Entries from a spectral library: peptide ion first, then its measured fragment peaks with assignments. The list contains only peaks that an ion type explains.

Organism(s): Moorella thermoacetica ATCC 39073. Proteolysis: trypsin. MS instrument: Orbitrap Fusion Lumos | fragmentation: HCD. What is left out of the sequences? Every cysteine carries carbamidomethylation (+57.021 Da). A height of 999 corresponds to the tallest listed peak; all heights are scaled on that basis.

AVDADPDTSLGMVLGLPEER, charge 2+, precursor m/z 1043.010
143.1180 ... 360 a2
159.0764 ... 80 internal-DA-CO
171.1132 ... 192 b2
175.1192 ... 184 y1
187.0713 ... 125 internal-DA
213.0872 ... 116 internal-DP
286.1399 ... 372 b3
296.1242 ... 95 internal-PDT-H2O
302.0980 ... 225 internal-DAD
304.1625 ... 181 y2
314.1352 ... 181 internal-PDT
357.1764 ... 79 b4
401.1680 ... 135 internal-VDAD
472.2086 ... 83 b5
513.2281 ... 117 y4-NH3
530.2559 ... 775 y4
626.3154 ... 89 y5-NH3
643.3431 ... 95 y5
700.3651 ... 460 y6
798.8898 ... 139 y15-NH3²⁺
813.4508 ... 413 y7
912.5115 ... 298 y8
1100.5760 ... 800 y10
1213.6685 ... 274 y11
1300.6859 ... 363 y12
1401.7457 ... 283 y13
1516.7799 ... 117 y14
1595.7839 ... 107 y15-H2O
1613.8141 ... 999 y15
1728.8816 ... 103 y16
Estimated probability: 0.99

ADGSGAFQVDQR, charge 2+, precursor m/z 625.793
120.0812 ... 131 F immonium
159.0766 ... 107 a2
169.0611 ... 773 b2-H2O
175.1190 ... 183 y1
187.0714 ... 230 b2
244.0930 ... 156 b3
286.1501 ... 92 y2-NH3
303.1777 ... 999 y2
370.1362 ... 108 b5-H2O
388.1493 ... 98 b5
418.2050 ... 249 y3
441.1715 ... 99 b6-H2O
517.2742 ... 363 y4
628.3081 ... 113 y5-NH3
645.3327 ... 616 y5
792.4006 ... 969 y6
920.4584 ... 698 y8
1007.4893 ... 152 y9
Estimated probability: 0.99